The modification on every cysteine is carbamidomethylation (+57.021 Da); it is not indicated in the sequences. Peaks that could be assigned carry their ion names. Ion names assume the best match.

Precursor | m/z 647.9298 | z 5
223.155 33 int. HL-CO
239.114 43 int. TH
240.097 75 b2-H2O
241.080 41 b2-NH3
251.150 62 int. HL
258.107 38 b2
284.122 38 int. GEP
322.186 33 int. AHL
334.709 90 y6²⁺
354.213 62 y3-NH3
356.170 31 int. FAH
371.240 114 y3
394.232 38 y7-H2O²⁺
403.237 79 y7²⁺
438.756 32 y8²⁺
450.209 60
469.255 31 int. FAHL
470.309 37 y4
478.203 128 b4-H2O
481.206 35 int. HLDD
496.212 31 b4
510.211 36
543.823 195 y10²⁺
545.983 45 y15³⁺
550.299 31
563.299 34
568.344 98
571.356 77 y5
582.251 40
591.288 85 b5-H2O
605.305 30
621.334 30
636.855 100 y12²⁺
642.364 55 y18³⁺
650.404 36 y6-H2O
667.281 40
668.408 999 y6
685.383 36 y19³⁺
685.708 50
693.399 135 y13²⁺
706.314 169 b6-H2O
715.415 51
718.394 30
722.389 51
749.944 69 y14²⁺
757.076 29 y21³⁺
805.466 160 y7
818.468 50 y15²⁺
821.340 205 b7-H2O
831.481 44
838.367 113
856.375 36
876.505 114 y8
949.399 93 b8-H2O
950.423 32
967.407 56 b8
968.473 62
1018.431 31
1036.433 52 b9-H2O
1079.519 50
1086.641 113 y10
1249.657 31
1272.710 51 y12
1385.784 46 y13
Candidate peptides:
1. EQTHLDDQSQEAFAHLLGEPIAHPTVPVR (confident, 99%)
Modifications: none
Precursor error: +2.1 ppm
Backbone bonds with an ion: 16 of 28
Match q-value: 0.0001
Order not shown by the fragments: E1-Q2, T3-H4, L5-Q8, S9-Q10, A12-A14, G18-E19, P20-I21, P27-R29

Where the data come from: Protein cleavage by trypsin. Mass spectrometer Q Exactive, fragmentation HCD.